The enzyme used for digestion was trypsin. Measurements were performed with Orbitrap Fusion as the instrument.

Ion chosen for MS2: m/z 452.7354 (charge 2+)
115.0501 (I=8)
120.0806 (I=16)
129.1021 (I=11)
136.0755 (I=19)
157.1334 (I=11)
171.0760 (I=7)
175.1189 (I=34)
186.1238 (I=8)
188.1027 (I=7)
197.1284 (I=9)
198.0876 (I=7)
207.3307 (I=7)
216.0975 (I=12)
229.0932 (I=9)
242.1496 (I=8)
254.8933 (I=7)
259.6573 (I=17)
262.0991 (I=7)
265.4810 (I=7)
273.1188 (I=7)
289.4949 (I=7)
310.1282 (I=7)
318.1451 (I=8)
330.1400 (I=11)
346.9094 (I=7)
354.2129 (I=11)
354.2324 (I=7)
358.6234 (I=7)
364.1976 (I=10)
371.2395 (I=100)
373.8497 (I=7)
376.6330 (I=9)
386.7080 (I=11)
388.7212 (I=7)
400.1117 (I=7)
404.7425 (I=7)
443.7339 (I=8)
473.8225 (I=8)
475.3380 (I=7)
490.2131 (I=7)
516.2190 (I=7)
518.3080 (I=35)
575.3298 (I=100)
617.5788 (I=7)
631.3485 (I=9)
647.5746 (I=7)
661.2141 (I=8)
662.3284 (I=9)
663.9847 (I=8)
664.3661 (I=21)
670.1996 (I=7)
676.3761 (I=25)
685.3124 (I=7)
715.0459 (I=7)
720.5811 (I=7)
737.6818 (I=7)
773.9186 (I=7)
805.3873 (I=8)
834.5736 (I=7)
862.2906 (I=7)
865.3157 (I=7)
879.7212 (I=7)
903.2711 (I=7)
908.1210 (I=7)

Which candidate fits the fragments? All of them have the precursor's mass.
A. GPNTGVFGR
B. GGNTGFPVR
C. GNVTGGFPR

Choose B, GGNTGFPVR. The number of matched b and y ions is 1 for A, 9 for B and 1 for C.

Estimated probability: 99%
Ion assignments:
* 115.05 = b2
* 120.08 = immonium F
* 175.12 = y1
* 188.10 = int NT-CO
* 197.13 = int PV
* 198.09 = int NT-H2O
* 216.10 = int NT
* 229.09 = b3
* 259.66 = y4^2+
* 273.12 = int GNT
* 330.14 = b4
* 354.21 = y3-NH3
* 371.24 = y3
* 386.71 = y7-H2O^2+
* 443.73 = precursor-H2O^2+
* 516.22 = b6-H2O
* 518.31 = y4
* 575.33 = y5
* 676.38 = y6